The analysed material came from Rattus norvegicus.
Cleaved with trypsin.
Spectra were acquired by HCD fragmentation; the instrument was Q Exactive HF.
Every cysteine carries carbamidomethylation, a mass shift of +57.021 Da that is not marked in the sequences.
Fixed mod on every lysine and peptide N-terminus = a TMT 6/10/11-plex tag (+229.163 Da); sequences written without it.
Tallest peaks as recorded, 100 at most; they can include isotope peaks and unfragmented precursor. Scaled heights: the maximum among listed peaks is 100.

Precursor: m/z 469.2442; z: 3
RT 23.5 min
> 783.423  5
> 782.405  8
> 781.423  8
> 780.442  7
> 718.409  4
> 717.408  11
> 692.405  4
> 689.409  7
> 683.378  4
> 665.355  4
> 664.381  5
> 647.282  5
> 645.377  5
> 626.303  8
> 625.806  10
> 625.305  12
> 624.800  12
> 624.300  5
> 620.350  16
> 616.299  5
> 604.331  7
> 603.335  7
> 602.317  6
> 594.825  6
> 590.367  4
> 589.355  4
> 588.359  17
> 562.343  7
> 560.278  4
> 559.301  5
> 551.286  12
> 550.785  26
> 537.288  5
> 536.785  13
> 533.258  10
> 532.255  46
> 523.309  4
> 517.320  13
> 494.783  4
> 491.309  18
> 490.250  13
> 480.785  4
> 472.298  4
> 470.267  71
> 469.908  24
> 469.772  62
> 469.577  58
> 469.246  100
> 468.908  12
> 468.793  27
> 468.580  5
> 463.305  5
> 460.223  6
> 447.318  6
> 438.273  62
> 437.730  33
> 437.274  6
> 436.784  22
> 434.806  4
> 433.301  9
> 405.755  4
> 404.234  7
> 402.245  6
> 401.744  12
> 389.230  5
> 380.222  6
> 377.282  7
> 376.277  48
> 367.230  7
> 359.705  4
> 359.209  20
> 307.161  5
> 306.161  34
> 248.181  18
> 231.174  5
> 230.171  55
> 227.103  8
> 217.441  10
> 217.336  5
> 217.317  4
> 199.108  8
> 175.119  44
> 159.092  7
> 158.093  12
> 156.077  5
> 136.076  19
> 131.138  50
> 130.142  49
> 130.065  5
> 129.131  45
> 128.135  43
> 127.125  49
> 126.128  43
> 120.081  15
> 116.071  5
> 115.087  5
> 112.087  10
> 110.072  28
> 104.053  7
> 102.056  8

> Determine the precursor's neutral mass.
It comes to 1404.711 Da, via (m/z − 1.00728) × 3.

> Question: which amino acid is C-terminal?
The residue is arginine (R).

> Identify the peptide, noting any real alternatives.
EMLRDPEMR
Match probability: 0.99

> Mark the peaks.
102.06 is immonium E, 104.05 is immonium M, 112.09 is immonium R-NH3, 126.13 is reporter, 127.13 is reporter, 128.14 is reporter, 129.13 is reporter, 130.14 is reporter, 131.14 is reporter, 158.09 is y1-NH3, 175.12 is y1, 230.17 is cleaved tag, 231.17 is cleaved tag M+1, 306.16 is y2, 307.16 is y2 M+1, 359.21 is b1, 380.22 is b4++, 437.73 is b5++, 490.25 is b2, 532.26 is y4, 533.26 is y4 M+1, 550.79 is b7++, 551.29 is b7++ M+1, 603.34 is b3, 616.30 is b8++, 647.28 is y5